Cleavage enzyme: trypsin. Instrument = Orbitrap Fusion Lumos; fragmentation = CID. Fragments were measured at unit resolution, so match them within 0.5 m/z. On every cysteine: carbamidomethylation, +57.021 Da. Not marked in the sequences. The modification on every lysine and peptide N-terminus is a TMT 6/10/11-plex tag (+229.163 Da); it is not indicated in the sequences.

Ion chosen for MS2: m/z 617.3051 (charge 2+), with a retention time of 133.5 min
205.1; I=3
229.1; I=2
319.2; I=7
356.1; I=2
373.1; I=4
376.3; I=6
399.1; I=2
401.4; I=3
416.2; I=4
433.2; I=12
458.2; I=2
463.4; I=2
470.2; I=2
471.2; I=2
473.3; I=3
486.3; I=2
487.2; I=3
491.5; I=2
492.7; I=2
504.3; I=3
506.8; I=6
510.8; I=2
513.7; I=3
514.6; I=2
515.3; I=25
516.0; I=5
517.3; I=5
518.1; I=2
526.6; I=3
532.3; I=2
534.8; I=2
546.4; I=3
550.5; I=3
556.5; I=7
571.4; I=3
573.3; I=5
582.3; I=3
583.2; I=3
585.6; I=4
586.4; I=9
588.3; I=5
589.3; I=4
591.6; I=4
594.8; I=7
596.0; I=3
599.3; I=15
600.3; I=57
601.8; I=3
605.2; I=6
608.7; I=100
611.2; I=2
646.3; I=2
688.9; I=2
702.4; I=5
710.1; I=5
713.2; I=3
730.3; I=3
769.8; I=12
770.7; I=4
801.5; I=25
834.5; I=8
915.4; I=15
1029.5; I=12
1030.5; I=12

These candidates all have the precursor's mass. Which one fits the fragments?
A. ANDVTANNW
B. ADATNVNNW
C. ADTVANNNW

It's B: ADATNVNNW. How many b and y ions match? 9 for A, 12 for B and 8 for C.

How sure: confident, 99%
Peak identities:
y1 205.1
y2 319.2
y3 433.2
y4 532.3
y5 646.3
b3 487.2
b4 588.3
b5 702.4
b6 801.5
b8 1029.5
y4-NH3 515.3
y6-NH3 730.3
b7 or y8-H2O 915.4
p-H2O^2+ 608.7